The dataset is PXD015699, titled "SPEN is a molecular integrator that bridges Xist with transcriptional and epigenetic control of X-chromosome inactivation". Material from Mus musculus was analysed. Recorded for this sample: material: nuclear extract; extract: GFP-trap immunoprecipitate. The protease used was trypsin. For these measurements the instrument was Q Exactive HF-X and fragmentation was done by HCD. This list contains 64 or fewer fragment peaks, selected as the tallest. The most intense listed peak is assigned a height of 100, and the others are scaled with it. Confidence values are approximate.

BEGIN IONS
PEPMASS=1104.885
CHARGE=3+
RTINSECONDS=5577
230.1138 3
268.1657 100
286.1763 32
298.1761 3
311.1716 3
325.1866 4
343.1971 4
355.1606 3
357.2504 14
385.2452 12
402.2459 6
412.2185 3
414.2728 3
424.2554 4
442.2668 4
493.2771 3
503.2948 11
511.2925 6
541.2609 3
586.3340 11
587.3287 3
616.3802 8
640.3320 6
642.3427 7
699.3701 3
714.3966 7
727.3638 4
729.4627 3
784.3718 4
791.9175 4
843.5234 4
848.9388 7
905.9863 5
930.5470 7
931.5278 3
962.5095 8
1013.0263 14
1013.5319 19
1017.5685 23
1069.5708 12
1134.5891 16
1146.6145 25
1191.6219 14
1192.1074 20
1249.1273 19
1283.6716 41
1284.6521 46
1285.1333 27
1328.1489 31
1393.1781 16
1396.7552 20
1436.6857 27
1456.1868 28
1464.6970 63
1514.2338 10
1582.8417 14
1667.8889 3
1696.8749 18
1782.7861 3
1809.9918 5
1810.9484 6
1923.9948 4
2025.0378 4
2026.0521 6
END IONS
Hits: {"ATLVGSESADDELTNLNWLHESSNLLTNLR": 0.99}
Modifications: none
Formula: C141H226N40O52
Matched intensity: 78%
Bond coverage: 22 of 29
Observed mass: 3311.633 Da
Order taken from the database: A1-L3, S6-E7, D11-E12, S23-N24, N28-R30
Fragment matches: 268.17 is b3-H2O, 1464.70 is y26 2+, 1284.65 is y22 2+, 1283.67 is y11, 286.18 is b3, 1328.15 is y23 2+, 1456.19 is b27 2+, 1146.61 is y10, 1017.57 is y9, 1396.76 is y12, 1013.53 is y17 2+ isotope, 1249.13 is y21 2+, 1696.87 is y14, 357.25 is a4, 1191.62 is y20 2+, 1582.84 is y13, 1013.03 is y17 2+, 385.25 is b4, 1069.57 is y18 2+, 503.29 is y4, 1514.23 is y27 2+, 616.38 is y5, 962.51 is y16 2+, 930.55 is y8, 848.94 is y14 2+, 642.34 is y11 2+, 2026.05 is y17 isotope, 640.33 is b7-H2O, 402.25 is y3, 511.29 is b6-H2O, 1809.99 is y15, 1923.99 is y16, 442.27 is b5, 727.36 is b8-H2O, 2025.04 is y17, 424.26 is b5-H2O, 791.92 is y13 2+, 414.27 is a5, 729.46 is y6